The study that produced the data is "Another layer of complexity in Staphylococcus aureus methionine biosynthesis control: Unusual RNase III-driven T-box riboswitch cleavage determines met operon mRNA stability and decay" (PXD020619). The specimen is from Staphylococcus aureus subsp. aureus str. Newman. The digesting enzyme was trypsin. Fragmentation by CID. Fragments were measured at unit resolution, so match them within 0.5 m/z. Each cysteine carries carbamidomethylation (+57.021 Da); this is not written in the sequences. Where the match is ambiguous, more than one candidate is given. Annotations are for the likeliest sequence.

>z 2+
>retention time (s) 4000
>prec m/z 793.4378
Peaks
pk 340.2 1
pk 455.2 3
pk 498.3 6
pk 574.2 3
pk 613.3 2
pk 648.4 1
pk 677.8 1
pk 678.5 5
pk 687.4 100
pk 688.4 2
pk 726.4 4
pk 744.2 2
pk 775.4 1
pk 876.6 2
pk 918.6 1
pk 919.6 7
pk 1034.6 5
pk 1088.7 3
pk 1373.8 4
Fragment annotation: y5 = 498.3, y6 = 613.3, y7 = 726.4, y9 = 919.6, y10 = 1034.6, y11++ = 574.2, y13++ = 687.4, b10 = 1088.7, y13-H2O++ = 678.5
Leading candidate: VIPEIDGK(+8)LDGGAQR(+10), probability 99%
Mass error: +1.3 ppm | Explained intensity: 88% | Bond coverage: 7 of 14 | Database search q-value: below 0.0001 | Measured neutral mass: 1584.861 Da | Residues whose order the peaks leave open: V1-I2, P3-E4, G7-K8, G11-R15